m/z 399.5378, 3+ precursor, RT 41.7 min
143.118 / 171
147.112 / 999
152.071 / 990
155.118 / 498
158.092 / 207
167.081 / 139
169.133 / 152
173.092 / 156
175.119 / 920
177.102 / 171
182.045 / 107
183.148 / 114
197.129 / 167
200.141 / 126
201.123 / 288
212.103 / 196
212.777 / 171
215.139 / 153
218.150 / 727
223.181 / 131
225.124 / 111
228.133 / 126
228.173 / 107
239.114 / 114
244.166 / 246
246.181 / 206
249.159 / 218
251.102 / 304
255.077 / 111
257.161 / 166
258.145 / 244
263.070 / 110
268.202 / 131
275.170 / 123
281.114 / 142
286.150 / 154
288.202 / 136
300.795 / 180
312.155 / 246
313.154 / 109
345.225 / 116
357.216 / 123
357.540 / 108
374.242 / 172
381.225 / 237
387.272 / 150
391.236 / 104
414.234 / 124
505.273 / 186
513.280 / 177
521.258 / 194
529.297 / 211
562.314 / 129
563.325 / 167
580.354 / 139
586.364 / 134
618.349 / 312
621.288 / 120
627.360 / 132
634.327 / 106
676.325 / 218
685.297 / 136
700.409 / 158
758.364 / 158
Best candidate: KVEGFDM[Oxidation]VQK
Chance of being right: 99%
Formula: C52H85N13O17S
Precursor mass error: +0.7 ppm
Matched intensity: 17%
Bond coverage: 7 of 9
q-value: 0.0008
Neutral mass: 1195.592 Da
Peak identities: 147.112 (y1), 258.145 (y2-NH3), 676.325 (b6), 374.242 (y3), 257.161 (y2-H2O), 414.234 (b4), 357.216 (b3), 275.170 (y2), 228.173 (b2)

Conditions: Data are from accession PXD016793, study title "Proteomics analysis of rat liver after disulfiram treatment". Origin (species): Rattus norvegicus. Sample conditions: strain: Sprague-Dawley; material: liver; treatment: none (standard diet alone); dose: 0 mg/kg body weight; medium: standard diet; time: 12 weeks. Proteolysis was carried out with trypsin. Instrument used: Q Exactive. Fragmentation used: HCD.